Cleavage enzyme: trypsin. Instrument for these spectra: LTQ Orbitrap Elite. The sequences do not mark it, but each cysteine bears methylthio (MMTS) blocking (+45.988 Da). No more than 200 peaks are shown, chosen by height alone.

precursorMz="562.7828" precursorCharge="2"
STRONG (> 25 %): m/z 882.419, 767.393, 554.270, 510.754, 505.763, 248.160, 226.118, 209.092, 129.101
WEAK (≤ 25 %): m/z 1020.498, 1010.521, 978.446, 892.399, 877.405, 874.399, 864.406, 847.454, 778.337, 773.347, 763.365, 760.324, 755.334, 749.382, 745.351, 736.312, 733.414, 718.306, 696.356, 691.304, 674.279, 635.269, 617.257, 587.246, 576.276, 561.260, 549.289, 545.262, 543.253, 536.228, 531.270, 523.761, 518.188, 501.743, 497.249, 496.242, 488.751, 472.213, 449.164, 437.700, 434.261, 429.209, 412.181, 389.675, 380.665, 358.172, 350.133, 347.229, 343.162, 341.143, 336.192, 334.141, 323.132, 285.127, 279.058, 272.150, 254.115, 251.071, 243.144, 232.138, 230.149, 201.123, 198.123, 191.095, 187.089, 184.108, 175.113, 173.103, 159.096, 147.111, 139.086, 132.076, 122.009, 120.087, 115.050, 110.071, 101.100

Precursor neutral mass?
The expression (m/z − 1.00728) × 2 evaluates to 1123.551 Da.

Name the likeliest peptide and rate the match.
NKDAFDSVTK (confidence 99%)

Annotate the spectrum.
129.101: y1-H2O
147.111: y1
201.123: VT internal
226.118: b2-NH3
230.149: y2-H2O
243.144: b2
248.160: y2
334.141: DAF internal
341.143: b3-NH3
347.229: y3
350.133: FDS internal
358.172: b3
380.665: b7-H2O++
389.675: b7++
412.181: b4-NH3
429.209: b4
434.261: y4
449.164: DAFD internal
505.763: y9++
549.289: y5
554.270: precursor-NH3++
576.276: b5
674.279: b6-NH3
691.304: b6
696.356: y6
749.382: y7-H2O
760.324: b7-H2O
767.393: y7
778.337: b7
864.406: y8-H2O
877.405: b8
882.419: y8
978.446: b9
1010.521: y9

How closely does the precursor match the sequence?
theoretical_mz=562.7828; error=+0.1 ppm.

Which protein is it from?
Lipocln_cytosolic_FA-bd_dom domain-containing protein (HPBE_LOCUS2294, A0A183F801), residues 42 to 51.

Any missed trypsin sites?
1 missed: after K2.

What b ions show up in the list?
b2, b3, b4, b5, b6, b7, b8 and b9.